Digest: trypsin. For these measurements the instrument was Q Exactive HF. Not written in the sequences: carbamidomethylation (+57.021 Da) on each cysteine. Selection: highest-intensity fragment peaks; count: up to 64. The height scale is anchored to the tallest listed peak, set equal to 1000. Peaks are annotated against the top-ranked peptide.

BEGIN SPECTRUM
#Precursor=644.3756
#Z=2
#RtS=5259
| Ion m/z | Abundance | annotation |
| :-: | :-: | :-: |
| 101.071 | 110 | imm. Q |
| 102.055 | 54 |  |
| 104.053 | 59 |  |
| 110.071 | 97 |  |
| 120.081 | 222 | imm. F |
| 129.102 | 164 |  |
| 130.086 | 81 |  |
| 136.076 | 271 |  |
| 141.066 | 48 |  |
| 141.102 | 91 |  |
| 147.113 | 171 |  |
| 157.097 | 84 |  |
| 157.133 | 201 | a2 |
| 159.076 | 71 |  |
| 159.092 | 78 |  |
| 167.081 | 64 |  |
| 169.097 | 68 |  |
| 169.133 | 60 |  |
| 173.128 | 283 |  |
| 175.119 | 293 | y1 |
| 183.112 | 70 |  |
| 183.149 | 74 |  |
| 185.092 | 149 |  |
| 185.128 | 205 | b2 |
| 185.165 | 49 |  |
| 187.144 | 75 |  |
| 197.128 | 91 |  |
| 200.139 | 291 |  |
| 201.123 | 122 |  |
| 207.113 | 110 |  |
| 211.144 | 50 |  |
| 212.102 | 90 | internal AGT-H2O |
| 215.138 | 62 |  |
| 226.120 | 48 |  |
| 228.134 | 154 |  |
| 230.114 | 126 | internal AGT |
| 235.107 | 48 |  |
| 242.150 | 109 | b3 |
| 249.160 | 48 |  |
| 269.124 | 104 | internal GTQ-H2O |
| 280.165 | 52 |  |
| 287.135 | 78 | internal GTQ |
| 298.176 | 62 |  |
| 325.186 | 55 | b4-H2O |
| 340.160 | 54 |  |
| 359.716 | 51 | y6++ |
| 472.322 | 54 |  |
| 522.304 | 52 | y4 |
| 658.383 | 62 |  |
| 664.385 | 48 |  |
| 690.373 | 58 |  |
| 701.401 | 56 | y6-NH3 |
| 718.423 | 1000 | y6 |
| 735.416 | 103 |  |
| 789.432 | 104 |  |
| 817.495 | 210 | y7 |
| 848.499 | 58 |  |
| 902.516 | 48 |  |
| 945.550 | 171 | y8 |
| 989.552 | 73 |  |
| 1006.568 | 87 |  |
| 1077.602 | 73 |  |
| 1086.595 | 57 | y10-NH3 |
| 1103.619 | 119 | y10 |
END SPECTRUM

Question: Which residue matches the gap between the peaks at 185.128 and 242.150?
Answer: The spacing comes out at 57.022. That corresponds to glycine (G), residue mass 57.021.

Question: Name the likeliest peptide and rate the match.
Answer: LAGTQVPVFSLR - near certain, 99%

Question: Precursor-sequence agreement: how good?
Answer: With a calculated m/z of 644.3746, the error comes to +1.5 ppm.

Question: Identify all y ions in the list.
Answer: y1, y4, y6, y7, y8 and y10.

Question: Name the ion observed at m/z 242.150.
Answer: The peak at m/z 242.150 is assigned to b3, which represents the first 3 residues (LAG), charge 1+.

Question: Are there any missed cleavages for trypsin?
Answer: The peptide contains none.